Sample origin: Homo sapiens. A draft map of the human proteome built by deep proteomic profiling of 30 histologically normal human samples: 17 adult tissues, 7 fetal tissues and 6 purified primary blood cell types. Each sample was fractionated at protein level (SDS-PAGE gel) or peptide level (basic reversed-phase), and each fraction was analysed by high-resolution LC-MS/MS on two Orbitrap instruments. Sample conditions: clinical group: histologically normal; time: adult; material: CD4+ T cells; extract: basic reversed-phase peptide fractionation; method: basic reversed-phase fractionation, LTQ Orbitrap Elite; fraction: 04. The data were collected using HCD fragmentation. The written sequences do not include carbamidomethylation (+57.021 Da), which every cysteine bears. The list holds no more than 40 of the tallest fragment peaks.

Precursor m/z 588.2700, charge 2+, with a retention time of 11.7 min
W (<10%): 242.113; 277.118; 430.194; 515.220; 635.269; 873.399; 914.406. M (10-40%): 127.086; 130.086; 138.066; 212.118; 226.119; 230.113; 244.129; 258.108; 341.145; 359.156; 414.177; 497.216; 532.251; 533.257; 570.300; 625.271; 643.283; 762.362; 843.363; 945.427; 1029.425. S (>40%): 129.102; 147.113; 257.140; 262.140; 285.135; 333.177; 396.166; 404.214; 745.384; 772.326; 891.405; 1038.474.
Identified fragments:
129.102 y1-H2O
130.086 y1-NH3
147.113 y1
230.113 int TQ
244.129 y2-H2O
257.140 a2
258.108 int QE
262.140 y2
277.118 int FE
285.135 b2
333.177 y3
341.145 int ETQ-H2O
359.156 int ETQ
396.166 b3-H2O
404.214 y4
414.177 b3
430.194 int TQEA
497.216 b4-H2O
515.220 b4
533.257 y5
625.271 b5-H2O
643.283 b5
762.362 y7
772.326 b6
843.363 b7
873.399 y8-H2O
891.405 y8
914.406 b8
1029.425 b9
1038.474 y9
Call: HFETQEAADK
Match probability: 0.99
Modifications: none
Formula: C50H74N14O19
Theoretical neutral mass: 1174.5255 Da
Precursor error: -0.0 ppm
Intensity explained: 83%
Backbone bonds with an ion: 9 of 9
Protein match: Polyadenylate-binding protein 4 (PABPC4, Q13310)
Residues: 144-153
Protein's organism: Homo sapiens
Precursor neutral mass: 1174.525 Da
Residues the ladder does not order: none